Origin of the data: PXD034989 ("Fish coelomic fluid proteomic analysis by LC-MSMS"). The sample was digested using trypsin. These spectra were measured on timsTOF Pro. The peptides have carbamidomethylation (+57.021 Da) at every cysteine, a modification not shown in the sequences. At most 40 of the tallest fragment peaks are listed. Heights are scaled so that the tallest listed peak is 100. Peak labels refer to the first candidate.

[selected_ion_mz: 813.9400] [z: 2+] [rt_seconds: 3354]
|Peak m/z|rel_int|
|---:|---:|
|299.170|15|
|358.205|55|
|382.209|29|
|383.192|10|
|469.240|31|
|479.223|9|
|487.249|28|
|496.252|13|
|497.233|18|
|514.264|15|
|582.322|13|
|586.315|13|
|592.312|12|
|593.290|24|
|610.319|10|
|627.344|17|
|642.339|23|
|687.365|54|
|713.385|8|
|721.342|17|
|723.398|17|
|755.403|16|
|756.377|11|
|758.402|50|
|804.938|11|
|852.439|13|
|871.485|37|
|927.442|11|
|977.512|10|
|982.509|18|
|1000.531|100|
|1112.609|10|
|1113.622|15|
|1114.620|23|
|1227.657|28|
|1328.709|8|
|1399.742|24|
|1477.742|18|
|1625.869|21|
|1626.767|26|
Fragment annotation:
| m/z | ion |
|---|---|
| 358.205 | y3+ +PNK |
| 487.249 | y4+ +E |
| 586.315 | y5+ +V |
| 687.365 | y6+ +T |
| 758.402 | y7+ +A |
| 871.485 | y8+ +L |
| 1000.531 | y9+ +E |
| 1113.622 | y10+ +I |
| 1227.657 | y11+ +N |
| 1328.709 | y12+ +T |
| 1399.742 | y13+ +A |
| 299.170 | b3+ +LNA |
| 514.264 | b5+ +TN |
| 627.344 | b6+ +I |
| 756.377 | b7+ +E |
| 469.240 | y4-H2O+ |
| 982.509 | y9-H2O+ |
| 382.209 | b4-H2O+ |
| 383.192 | b4-NH3+ |
| 496.252 | b5-H2O+ |
| 497.233 | b5-NH3+ |
| 610.319 | b6-NH3+ |
| 852.439 | b8-NH3+ |
| 804.938 | p-H2O++ |
ID: LNATNIELATVEPNK (very high, 99%)
Formula: C70H119N19O25
Calculated mass: 1625.8625 Da
Error: +1.8 ppm
Matched intensity: 71%
Bond coverage: 11 of 14
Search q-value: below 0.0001
Precursor neutral mass: 1625.865 Da